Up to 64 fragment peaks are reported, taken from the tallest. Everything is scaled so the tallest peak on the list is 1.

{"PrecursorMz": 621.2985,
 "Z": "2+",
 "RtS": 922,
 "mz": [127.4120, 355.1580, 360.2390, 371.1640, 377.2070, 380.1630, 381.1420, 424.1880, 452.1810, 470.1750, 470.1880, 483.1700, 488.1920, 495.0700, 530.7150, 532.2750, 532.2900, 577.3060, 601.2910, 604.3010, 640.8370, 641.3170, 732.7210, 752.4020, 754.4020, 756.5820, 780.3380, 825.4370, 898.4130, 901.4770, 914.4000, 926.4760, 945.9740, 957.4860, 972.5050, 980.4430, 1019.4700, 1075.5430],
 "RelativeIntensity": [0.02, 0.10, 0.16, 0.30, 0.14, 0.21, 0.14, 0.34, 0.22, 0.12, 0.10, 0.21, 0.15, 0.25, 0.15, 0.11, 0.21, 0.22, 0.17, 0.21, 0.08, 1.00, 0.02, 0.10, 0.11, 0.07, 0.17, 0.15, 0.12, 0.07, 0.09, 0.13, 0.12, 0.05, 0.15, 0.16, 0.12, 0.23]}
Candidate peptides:
* EADTAIYTTEK: secure
PTMs: none
Calculated mass: 1240.5823 Da
From protein: Uncharacterized protein (CHLRE_09g393200v5, A0A2K3DDD4)
Residues: 570-580
Protein's organism: Chlamydomonas reinhardtii
Neutral mass: 1240.582 Da
Cleavage: one end was not made by the enzyme
Peak labels: y3 = 377.21; b5-H2O = 470.19; b5 = 488.19; b6 = 601.29; y5 = 641.32; y6 = 754.40; y7 = 825.44; y8 = 926.48

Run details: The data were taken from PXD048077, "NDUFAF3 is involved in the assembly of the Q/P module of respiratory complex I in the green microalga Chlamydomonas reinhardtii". Source species: Chlamydomonas reinhardtii. Recorded for this sample: material: purified mitochondria; extract: immunoprecipitation eluate. Cleavage enzyme: trypsin. Source instrument: Q Exactive.